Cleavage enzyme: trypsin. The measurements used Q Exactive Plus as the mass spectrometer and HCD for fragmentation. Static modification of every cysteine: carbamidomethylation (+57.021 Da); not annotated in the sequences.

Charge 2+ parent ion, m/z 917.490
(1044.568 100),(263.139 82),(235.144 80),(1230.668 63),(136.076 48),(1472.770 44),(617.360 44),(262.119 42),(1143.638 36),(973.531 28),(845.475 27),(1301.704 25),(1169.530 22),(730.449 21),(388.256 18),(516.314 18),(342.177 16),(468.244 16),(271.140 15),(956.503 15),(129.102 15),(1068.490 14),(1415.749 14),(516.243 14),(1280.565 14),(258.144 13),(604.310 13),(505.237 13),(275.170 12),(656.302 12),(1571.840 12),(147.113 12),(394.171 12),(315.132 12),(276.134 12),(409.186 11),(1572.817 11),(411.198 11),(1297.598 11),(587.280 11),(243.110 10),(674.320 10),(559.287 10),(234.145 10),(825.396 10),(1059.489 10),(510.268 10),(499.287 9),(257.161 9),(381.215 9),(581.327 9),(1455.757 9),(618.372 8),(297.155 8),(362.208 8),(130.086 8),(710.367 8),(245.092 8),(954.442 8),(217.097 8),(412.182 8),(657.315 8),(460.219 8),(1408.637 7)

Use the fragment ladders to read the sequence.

The uncharged mass of the precursor at m/z 917.490 (2+) is 1832.965 Da.

We read the y series from the C-terminus, starting from water plus a proton (19.018):
y1 147.113: +128.095 = K
y2 275.170: +128.057 = Q
y3 388.256: +113.086 = L/I
y4 516.314: +128.058 = Q
y5 617.360: +101.046 = T
y6 730.449: +113.089 = L/I
y7 845.475: +115.026 = D
y8 973.531: +128.056 = Q
y9 1044.568: +71.037 = A
y10 1143.638: +99.070 = V
y11 1230.668: +87.030 = S
y12 1301.704: +71.036 = A
y13 1415.749: +114.045 = N
y14 1472.770: +57.021 = G
y15 1571.840: +99.070 = V
Difference between MH+ and the last y ion: 262.13 = maybe V + Y; order not shown

b series, N-terminal end first, starting from the mass of a proton (1.007):
b2 263.139: +262.132 = maybe V + Y; order not shown
b3 362.208: +99.069 = V
b 604.310: +242.102 = maybe N + Q; order not shown

That gives (262.132 Da)VGNASVAQDLTQLQK; these steps do not settle the rest. I and L are not distinguished.

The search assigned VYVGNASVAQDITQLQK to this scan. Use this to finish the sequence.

The gap of 262.132 is VY, calculated 262.132.
Whole peptide: calculated 1832.963 Da, measured 1832.965.

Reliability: 99%
Explained peaks:
129.10  y1-H2O
130.09  y1-NH3
136.08  imm(Y)
147.11  y1
235.14  a2
243.11  internal-GNA
257.16  y2-H2O
258.14  y2-NH3
263.14  b2
271.14  internal-VGN
275.17  y2
315.13  internal-AQD
342.18  internal-VGNA
362.21  b3
388.26  y3
499.29  y4-NH3
516.24  b5-NH3
516.31  y4
587.28  b6-NH3
604.31  b6
617.36  y5
674.32  b7-NH3
730.45  y6
845.48  y7
956.50  y8-NH3
973.53  y8
1044.57  y9
1143.64  y10
1230.67  y11
1301.70  y12
1415.75  y13
1455.76  y14-NH3
1472.77  y14
1571.84  y15